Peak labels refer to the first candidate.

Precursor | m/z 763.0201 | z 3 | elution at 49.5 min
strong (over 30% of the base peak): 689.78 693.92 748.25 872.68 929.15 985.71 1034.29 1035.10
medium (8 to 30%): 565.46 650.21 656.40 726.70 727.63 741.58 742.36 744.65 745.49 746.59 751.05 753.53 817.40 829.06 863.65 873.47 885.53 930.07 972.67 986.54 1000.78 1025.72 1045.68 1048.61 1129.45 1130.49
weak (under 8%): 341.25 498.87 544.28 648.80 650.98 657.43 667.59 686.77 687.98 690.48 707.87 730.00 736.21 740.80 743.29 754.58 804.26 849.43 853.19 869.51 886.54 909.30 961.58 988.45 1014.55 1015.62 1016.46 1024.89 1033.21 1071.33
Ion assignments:
341.25	y3
544.28	b4
565.46	y9^2
650.21	y11^2
656.40	y5
689.78	y18^3
707.87	y12^2
744.65	b6
753.53	y6-18
754.58	y6-18+i
829.06	y14^2
863.65	y15-18^2
872.68	y15^2
885.53	y7
886.54	y7+i
929.15	y16^2
985.71	y17^2
988.45	b8
1014.55	y8
1015.62	y8+i
1034.29	y18^2
1045.68	b9
1071.33	b18^2
1129.45	y9
1130.49	y9+i
Proposed sequence: [Carbamidomethyl]-YPIISIEDGLDENDWEGHK
Chance of being right: 80%

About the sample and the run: The sample derives from Bacillus subtilis subsp. subtilis str. 168. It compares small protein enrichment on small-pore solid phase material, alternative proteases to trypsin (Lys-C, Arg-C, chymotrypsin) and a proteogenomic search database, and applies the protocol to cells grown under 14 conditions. Experimental condition: strain: 168 trp+; material: cells (intracellular proteins); extract: Lys-C digest; method: LTQ Orbitrap Elite, CID. Cleavage enzyme: trypsin. Fragmentation was done with CID. Fragment m/z values are accurate only to about 0.5.